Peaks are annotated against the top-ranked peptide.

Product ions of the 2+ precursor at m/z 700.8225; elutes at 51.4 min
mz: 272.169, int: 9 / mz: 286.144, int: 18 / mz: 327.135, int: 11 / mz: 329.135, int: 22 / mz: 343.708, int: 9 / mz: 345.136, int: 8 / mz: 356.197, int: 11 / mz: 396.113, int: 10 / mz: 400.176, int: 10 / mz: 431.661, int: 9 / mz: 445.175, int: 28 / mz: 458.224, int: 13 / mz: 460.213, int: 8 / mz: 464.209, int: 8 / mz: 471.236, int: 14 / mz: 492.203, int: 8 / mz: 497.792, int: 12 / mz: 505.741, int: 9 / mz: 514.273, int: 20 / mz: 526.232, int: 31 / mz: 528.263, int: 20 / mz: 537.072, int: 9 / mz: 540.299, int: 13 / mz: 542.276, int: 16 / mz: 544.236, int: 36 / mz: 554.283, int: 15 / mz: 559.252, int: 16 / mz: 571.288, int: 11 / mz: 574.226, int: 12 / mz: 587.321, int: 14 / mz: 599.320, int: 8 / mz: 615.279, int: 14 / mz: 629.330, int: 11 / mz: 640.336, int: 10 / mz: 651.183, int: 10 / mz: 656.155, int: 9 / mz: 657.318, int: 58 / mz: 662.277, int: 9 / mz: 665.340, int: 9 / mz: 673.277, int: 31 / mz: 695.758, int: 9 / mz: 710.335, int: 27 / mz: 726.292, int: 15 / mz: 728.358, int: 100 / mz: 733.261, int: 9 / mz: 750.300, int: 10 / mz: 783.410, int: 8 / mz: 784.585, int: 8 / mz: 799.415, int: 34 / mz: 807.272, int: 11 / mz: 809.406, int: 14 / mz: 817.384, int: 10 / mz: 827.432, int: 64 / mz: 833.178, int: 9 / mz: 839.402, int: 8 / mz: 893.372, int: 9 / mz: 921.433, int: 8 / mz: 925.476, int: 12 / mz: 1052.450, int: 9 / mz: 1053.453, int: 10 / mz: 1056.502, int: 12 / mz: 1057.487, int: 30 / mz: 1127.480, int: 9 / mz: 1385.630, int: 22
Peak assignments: 345.136 (y2); 574.226 (y4); 673.277 (y5); 544.236 (b4); 657.318 (b5); 728.358 (b6); 827.432 (b7); 1056.502 (b9); 327.135 (y2-H2O); 726.292 (y6-H2O); 839.402 (y7-H2O); 526.232 (b4-H2O); 710.335 (b6-H2O); 809.406 (b7-H2O); 629.330 (a5); 400.176 (internal-AVND); 492.203 (internal-VNDY)
Proposed sequence: EEVWLAVNDYY
ID confidence: 0.99
Modifications: none | Cleavages seen: 5 of 10 | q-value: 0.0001 | From protein: Complement C1q subcomponent subunit C (C1QC, P02747) | Protein positions: 215-225 | Organism: Homo sapiens | Neutral mass: 1399.630 Da

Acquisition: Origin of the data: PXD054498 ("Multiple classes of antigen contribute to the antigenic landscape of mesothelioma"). The sample material stems from Homo sapiens. Conditions of this sample: material: pleural effusion cells; clinical group: epithelioid malignant pleural mesothelioma; extract: HLA class I peptides (W6/32 immunoprecipitation). No enzymatic digestion preceded the measurement of these peptides. Instrument = Bruker Daltonics timsTOF series.